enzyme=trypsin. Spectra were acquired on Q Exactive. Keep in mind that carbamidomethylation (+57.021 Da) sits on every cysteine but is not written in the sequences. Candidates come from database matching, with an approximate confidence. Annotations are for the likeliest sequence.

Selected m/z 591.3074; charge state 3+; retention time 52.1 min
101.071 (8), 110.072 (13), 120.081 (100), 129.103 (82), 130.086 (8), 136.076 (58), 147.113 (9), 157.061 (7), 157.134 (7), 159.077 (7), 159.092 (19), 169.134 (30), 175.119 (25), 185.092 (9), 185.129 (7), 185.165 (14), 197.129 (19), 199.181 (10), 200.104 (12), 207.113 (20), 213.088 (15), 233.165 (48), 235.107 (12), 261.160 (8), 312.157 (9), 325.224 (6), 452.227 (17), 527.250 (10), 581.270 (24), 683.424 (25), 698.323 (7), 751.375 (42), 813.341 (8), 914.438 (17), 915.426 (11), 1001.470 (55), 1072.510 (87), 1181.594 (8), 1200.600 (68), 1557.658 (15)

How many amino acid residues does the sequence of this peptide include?
Residues: 15.

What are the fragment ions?
  120.081 immonium F
  136.076 immonium Y
  159.077 int(AS)
  169.134 int(PV-CO)
  175.119 y1
  185.092 int(DP-CO)
  197.129 int(PV)
  213.088 int(DP)
  233.165 a2
  261.160 b2
  312.157 int(DPV)
  325.224 int(PVK)
  452.227 y3
  581.270 y4
  751.375 y6
  914.438 y7
  1001.470 y8
  1072.510 y9
  1200.600 y10

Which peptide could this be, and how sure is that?
IFDPVKASYGIENYR - 99%